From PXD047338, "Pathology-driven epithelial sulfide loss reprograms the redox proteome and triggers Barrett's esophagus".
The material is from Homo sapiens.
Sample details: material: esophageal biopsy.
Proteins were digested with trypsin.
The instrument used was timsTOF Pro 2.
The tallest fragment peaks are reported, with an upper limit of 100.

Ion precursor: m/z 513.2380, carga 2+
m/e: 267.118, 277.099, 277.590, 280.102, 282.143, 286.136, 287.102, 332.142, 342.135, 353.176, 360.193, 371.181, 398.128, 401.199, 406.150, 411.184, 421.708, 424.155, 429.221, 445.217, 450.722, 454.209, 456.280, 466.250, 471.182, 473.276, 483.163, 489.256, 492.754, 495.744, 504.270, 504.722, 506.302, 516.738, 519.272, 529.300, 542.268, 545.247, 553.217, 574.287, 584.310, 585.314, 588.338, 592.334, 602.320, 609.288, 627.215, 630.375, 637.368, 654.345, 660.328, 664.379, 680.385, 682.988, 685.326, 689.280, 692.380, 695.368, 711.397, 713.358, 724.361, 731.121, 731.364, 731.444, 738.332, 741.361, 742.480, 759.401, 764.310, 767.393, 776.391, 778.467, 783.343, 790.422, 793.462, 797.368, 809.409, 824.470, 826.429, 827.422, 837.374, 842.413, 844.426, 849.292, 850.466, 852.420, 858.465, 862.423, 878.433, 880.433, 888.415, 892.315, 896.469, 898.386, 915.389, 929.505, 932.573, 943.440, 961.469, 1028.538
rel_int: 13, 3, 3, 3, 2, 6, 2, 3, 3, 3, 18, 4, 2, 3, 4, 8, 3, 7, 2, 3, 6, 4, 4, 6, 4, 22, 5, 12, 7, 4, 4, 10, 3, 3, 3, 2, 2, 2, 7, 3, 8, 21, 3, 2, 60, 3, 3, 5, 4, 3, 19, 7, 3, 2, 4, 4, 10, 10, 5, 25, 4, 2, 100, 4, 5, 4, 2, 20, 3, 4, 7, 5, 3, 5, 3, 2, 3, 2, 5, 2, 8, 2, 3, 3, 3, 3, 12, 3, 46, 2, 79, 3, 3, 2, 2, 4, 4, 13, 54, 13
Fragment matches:
m/z 267.118: a2+
m/z 277.099: b2-H2O+
m/z 360.193: y3+
m/z 406.150: b3-H2O+
m/z 424.155: b3+
m/z 473.276: y4+
m/z 504.722: parent-NH3++
m/z 584.310: y5-H2O+
m/z 602.320: y5+
m/z 713.358: y6-H2O+
m/z 731.364: y6+
m/z 878.433: y7+
Putative peptide: M(ox)FEELGQR
Estimated confidence: 0.99
Could also be: -
PTMs: oxidation on M1
Molecular formula: C43H68N12O15S
Bond coverage: 5 of 7
Observed mass: 1024.461 Da
Residues whose order the peaks leave open: G6-R8